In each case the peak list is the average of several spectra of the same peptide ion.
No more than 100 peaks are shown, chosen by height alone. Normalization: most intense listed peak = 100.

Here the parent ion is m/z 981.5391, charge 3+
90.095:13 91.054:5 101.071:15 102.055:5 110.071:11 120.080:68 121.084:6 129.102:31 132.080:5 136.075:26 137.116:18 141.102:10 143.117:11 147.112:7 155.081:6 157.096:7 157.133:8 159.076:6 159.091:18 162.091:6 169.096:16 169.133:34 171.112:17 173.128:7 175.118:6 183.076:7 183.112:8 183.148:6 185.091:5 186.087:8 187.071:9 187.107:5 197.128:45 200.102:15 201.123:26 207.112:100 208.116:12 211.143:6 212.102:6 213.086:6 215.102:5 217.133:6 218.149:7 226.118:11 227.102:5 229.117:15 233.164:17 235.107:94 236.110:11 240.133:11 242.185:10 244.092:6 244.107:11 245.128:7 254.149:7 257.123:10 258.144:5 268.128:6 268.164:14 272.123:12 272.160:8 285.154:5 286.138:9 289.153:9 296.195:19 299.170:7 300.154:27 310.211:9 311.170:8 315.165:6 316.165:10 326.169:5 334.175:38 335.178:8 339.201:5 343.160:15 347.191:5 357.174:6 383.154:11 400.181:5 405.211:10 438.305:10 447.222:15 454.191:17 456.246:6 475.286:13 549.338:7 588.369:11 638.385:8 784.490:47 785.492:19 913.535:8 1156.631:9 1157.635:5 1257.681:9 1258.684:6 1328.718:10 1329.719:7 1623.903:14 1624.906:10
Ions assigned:
* 147.112 = y1 +K
* 218.149 = y2 +A
* 347.191 = y3 +E
* 475.286 = y4 +K
* 588.369 = y5 +L
* 784.490 = y7 +PV
* 913.535 = y8 +E
* 1156.631 = y10 +GW
* 1257.681 = y11 +T
* 1328.718 = y12 +A
* 1623.903 = y15 +PVV
* 235.107 = b2 +SF
* 334.175 = b3 +V
* 405.211 = b4 +A
* 129.102 = y1-18
* 201.123 = y2-17
* 316.165 = b3-18
* 207.112 = a2
* 254.149 = int VAT-18
* 257.123 = int AQG
* 268.164 = int APV
* 272.123 = int GVD
* 272.160 = int VAT
* 285.154 = int QGV
* 286.138 = int VDA
* 296.195 = int PVV
* 299.170 = int VAQ
* 300.154 = int DAI
* 310.211 = int PVL
* 326.169 = int EPV
* 343.160 = int GVDA
* 400.181 = int QGVD
* 438.305 = int PVLK
* 447.222 = int DAIF
* 638.385 = int PVLKEA
* 101.071 = Imm-Q
* 102.055 = Imm-E
* 120.080 = Imm-F
* 159.091 = Imm-W
* 121.084 = Imm-F isotope
* 208.116 = a2 isotope
* 236.110 = b2 isotope
* 335.178 = b3 isotope
* 785.492 = y7 isotope
* 1157.635 = y10 isotope
* 1258.684 = y11 isotope
* 1329.719 = y12 isotope
* 1624.906 = y15 isotope
Putative peptide: SFVAQGVDAIFIAPVVATGWEPVLKEAK [high, 99%]
Explained intensity: 61%; Bond coverage: 14 of 27; Source protein: Galactofuranose-binding protein YtfQ (ytfQ, P39325); Residues: 74-101; Residues whose order the peaks leave open: S1-F2, Q5-A13, P14-V16, G19-W20, P22-V23

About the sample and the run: This one is from Escherichia coli. Fragmentation mode: HCD.